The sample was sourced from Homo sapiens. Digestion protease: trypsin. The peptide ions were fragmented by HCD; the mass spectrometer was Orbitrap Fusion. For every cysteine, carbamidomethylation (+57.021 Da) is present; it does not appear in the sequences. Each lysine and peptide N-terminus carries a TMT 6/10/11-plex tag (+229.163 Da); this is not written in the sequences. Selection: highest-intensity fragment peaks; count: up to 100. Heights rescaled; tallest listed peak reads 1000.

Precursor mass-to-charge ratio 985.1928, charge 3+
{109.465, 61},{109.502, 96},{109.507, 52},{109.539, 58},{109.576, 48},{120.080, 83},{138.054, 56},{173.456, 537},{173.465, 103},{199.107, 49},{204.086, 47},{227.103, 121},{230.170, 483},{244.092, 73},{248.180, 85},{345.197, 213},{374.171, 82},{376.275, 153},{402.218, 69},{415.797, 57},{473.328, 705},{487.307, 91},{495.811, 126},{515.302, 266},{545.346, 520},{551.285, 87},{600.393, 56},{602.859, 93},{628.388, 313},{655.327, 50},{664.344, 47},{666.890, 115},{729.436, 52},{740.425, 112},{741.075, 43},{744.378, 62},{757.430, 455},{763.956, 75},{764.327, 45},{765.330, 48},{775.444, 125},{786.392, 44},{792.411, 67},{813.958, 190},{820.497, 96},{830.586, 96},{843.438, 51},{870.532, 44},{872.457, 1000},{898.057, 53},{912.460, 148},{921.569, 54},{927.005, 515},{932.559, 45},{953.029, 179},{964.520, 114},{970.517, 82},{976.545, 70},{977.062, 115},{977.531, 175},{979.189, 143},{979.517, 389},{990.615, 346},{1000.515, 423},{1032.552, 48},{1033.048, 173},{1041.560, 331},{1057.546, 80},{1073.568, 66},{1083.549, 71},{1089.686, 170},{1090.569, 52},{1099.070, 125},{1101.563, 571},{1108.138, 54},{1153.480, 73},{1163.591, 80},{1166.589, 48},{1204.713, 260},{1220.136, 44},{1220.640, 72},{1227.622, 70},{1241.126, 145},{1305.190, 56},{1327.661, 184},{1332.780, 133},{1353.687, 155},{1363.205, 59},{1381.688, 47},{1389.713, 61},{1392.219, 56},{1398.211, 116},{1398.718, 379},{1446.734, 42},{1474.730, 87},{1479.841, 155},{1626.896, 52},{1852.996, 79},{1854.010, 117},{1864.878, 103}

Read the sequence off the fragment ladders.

A precursor at m/z 985.1928 with charge 3+ means a neutral mass of 2952.557 Da.

Starting from water plus a proton (19.018), the y series reads from the C-terminus:
y1 376.275: +357.257 = K(+229.16)
y2 473.328: +97.053 = P
y3 830.586: +357.258 = K(+229.16)
y4 990.615: +160.029 = C(+57.02)
y5 1089.686: +99.071 = V
y6 1204.713: +115.027 = D
y7 1332.780: +128.067 = Q
y8 1479.841: +147.061 = F
y9 1626.896: +147.055 = F
y11 1852.996: +226.100 = a mass that would fit E + P
How far from the last y ion to MH+? 1100.57 = a gap of unknown composition

The b-ion series, read from the N-terminus, with a start of 1.007 (one proton):
b1 345.197: +344.190 = D with the terminal +229.16
b2 402.218: +57.021 = G
b3 515.302: +113.084 = L/I
b4 628.388: +113.086 = L/I
b5 757.430: +129.042 = E
b6 872.457: +115.027 = a mass that would fit D
b7 1000.515: +128.058 = Q
b8 1101.563: +101.048 = T
b10 1327.661: +226.098 = a mass that would fit E + P
b11 1474.730: +147.069 = F
b(n) 1864.878: +390.148 = a gap of unknown composition

The steps fix DGLLE{115.027}QT{226.098}FFQDVCKPK, where a mass stands for residues that they leave open. Leu and Ile weigh the same, so both are written L.

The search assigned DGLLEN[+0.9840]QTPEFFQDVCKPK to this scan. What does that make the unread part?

The gap of 115.027 is N[+0.9840], calculated 115.027.
The gap of 226.098 is PE, calculated 226.095.
Total: 2952.551 Da calculated, 2952.557 Da from the precursor.

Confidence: very high
Ion assignments:
376.275,y1
473.328,y2
830.586,y3
415.797,y3++
990.615,y4
495.811,y4++
1089.686,y5
545.346,y5++
1204.713,y6
602.859,y6++
1332.780,y7
666.890,y7++
1479.841,y8
740.425,y8++
1626.896,y9
813.958,y9++
1852.996,y11
927.005,y11++
977.531,y12++
1041.560,y13++
1099.070,y14++
1163.591,y15++
1220.136,y16++
1305.190,y18++
345.197,b1
402.218,b2
515.302,b3
628.388,b4
757.430,b5
872.457,b6
1000.515,b7
1101.563,b8
1327.661,b10
1474.730,b11
1864.878,b14
1241.126,b17++
1032.552,y13-H2O++
1033.048,y13-NH3++
1090.569,y14-NH3++
1083.549,b8-H2O
487.307,a3
600.393,a4
729.436,a5
1073.568,a8
1446.734,a11
979.189,prec-H2O+++
979.517,prec-NH3+++
199.107,internal-TP
227.103,internal-PE
244.092,internal-N[+0.9840]Q
374.171,internal-PEF
764.327,internal-PEFFQD
120.080,immonium F
230.170,tag ion
1220.640,y16++ isotope
1854.010,y11 isotope